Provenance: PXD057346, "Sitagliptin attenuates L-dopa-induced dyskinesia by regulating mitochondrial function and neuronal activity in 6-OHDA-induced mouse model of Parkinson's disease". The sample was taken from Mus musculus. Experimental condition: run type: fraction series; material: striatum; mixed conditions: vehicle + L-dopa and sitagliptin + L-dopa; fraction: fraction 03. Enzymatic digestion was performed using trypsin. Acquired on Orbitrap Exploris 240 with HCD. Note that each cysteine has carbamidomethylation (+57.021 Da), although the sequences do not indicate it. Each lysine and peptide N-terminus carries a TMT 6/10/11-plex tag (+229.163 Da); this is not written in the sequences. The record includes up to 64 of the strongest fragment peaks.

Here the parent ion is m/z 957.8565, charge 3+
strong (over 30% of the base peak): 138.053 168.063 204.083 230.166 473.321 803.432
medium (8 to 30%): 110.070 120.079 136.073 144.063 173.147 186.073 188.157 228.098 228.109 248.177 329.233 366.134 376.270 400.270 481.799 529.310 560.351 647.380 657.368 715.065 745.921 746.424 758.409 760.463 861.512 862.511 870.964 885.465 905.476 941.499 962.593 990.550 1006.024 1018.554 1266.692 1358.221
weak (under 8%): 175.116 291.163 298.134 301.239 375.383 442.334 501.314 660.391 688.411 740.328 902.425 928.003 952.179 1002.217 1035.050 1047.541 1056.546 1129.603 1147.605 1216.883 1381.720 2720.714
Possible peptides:
  VAEQTFIKDDYLETLSSPK 99%
Mods: only the fixed ones | Elemental formula: C122[13C]12H214N25[15N]3O40 | Precursor mass error: -14.2 ppm | Cleavages seen: 17 of 18 | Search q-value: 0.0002 | Protein's organism: Mus musculus | Order not fixed by the main ion series: Y11-L12
Fragment annotation: 120.079 -> imm(F); 136.073 -> imm(Y); 230.166 -> cleaved tag; 301.239 -> a(1); 329.233 -> b(1); 376.270 -> y(1); 400.270 -> b(2); 473.321 -> y(2); 501.314 -> a(3); 529.310 -> b(3); 560.351 -> y(3); 647.380 -> y(4); 657.368 -> b(4); 688.411 -> b(8)^2; 745.921 -> b(9)^2; 746.424 -> b(9)^2+i; 758.409 -> b(5); 760.463 -> y(5); 803.432 -> b(10)^2; 861.512 -> y(6); 862.511 -> y(6)+i; 905.476 -> b(6); 941.499 -> b(12)^2; 952.179 -> parent-17^3; 990.550 -> y(7); 1006.024 -> b(13)^2; 1018.554 -> b(7); 1047.541 -> b(14)-18^2; 1056.546 -> b(14)^2; 1147.605 -> b(16)-18^2; 1266.692 -> y(9); 1381.720 -> y(10)